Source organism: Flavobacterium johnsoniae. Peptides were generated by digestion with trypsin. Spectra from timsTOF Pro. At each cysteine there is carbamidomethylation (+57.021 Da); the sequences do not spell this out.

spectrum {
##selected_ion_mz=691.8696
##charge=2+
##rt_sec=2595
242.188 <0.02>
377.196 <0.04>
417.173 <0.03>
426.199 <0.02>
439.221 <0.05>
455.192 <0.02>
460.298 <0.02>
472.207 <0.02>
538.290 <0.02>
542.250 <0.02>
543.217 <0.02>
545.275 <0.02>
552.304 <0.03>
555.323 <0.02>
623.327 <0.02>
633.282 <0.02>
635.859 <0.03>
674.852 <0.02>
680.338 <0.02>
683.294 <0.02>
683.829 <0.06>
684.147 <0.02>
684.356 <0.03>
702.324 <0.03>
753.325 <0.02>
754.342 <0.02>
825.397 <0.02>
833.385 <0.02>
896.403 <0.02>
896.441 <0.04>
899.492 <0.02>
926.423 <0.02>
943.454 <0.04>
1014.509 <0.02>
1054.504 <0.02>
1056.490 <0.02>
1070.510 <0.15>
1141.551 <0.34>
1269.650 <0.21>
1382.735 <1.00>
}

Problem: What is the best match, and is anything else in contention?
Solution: LKAGANEFLEYK
How sure: 0.99
Lower-ranked matches: none

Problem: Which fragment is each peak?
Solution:
  439.22 y3
  552.30 y4
  1070.51 y9
  1141.55 y10
  1269.65 y11
  242.19 b2
  555.32 b6
  684.36 b7
  538.29 b6-NH3
  1382.74 precursor